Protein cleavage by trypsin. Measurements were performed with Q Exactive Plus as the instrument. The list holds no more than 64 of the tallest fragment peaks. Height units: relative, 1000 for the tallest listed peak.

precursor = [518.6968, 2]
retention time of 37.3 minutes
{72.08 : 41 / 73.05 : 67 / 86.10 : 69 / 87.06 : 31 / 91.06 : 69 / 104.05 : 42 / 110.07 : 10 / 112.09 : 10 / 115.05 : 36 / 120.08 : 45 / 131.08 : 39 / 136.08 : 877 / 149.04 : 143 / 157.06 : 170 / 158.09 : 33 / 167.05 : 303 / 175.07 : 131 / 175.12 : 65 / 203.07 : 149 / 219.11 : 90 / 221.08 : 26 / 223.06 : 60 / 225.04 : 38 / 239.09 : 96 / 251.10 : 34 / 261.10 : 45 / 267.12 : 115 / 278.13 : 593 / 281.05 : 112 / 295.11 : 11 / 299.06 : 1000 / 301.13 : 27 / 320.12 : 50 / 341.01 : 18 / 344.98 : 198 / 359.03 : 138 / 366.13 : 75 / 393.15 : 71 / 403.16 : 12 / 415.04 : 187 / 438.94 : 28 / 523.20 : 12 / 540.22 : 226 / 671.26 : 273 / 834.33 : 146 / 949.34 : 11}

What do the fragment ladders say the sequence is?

Neutral precursor mass: 1035.379 Da, from m/z 518.6968 at charge 2+.

y ions, from the C-terminus, starting at water plus a proton (19.018):
y1 175.12: +156.10 = R
y2 278.13: +103.01 = C
y3 393.15: +115.02 = D
y4 540.22: +147.07 = F
y5 671.26: +131.04 = M
y6 834.33: +163.07 = Y
y7 949.34: +115.01 = D
MH+ - last y ion: 87.05 = S

b series, reading in from the N-terminus, initial value a proton (1.007):
b2 203.07: +202.06 = a gap that may be A + M, or C + V, or D + S (this step gives no order)
b3 366.13: +163.06 = Y

The spectrum is assigned to SDYMFDCR, calculated mass 1035.379 Da.

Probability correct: 99%
Assignments: 136.08 [imm. Y], 278.13 [y2], 671.26 [y5], 540.22 [y4], 203.07 [b2], 834.33 [y6], 175.07 [a2], 267.12 [int YM-CO], 366.13 [b3], 393.15 [y3], 175.12 [y1], 261.10 [y2-NH3], 120.08 [imm. F], 104.05 [imm. M], 158.09 [y1-NH3], 523.20 [y4-NH3], 949.34 [y7], 295.11 [int YM], 112.09 [imm. R-NH3]